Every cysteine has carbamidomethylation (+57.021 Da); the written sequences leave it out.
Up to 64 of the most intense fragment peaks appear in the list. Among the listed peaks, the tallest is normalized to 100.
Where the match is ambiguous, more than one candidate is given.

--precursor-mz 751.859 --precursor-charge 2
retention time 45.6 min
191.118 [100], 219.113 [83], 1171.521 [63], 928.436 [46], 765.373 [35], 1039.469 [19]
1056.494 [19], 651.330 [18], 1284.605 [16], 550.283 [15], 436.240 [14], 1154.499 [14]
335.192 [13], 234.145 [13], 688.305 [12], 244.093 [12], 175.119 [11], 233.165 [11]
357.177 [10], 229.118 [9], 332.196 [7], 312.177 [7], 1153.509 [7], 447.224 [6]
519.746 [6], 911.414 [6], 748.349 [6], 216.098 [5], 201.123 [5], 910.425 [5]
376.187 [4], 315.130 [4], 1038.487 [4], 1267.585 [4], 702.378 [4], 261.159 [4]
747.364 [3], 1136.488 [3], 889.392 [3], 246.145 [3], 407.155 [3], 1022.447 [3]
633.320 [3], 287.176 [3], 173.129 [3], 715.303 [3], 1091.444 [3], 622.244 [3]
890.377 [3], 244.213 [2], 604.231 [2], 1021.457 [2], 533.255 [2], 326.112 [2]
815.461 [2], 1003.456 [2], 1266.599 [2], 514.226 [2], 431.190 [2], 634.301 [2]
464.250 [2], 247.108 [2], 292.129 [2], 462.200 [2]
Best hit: AFIDQYNTNTTSK
Assignment confidence: 99%
Theoretical neutral mass: 1501.7049 Da | Explained intensity: 87% | Order not fixed by the main ion series: A1-F2, S12-K13
Fragment assignments: {"a2": 191.118, "internal ID-28": 201.123, "internal NT": 216.098, "b2": 219.113, "internal ID": 229.118, "internal FI-28": 233.165, "y2": 234.145, "internal DQ": 244.093, "internal FI": 261.159, "internal QY": 292.129, "b3": 332.196, "y3": 335.192, "internal IDQ": 357.177, "internal FID": 376.187, "internal DQY": 407.155, "internal NTNT": 431.190, "y4": 436.240, "b4": 447.224, "y9-18^2": 519.746, "y5-17": 533.255, "y5": 550.283, "y6-18": 633.320, "y6-17": 634.301, "y6": 651.330, "y7-18": 747.364, "y7-17": 748.349, "y7": 765.373, "y8-18": 910.425, "y8-17": 911.414, "y8": 928.436, "y9-18": 1038.487, "y9-17": 1039.469, "y9": 1056.494, "y10-18": 1153.509, "y10-17": 1154.499, "y10": 1171.521, "y11-18": 1266.599, "y11-17": 1267.585, "y11": 1284.605}

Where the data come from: The biological source of the sample is Entamoeba histolytica HM-1:IMSS. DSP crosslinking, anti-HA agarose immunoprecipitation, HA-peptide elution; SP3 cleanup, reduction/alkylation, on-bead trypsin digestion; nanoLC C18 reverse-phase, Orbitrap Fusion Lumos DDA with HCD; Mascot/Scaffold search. Recorded for this sample: strain: HM-1:IMSS; material: trophozoites; genotype: empty vector (pEhEx-HA mock); treatment: DSP crosslinking; medium: BIS medium; extract: anti-HA co-immunoprecipitation eluate. Protein cleavage by trypsin. The measurements were made on Orbitrap Fusion Lumos.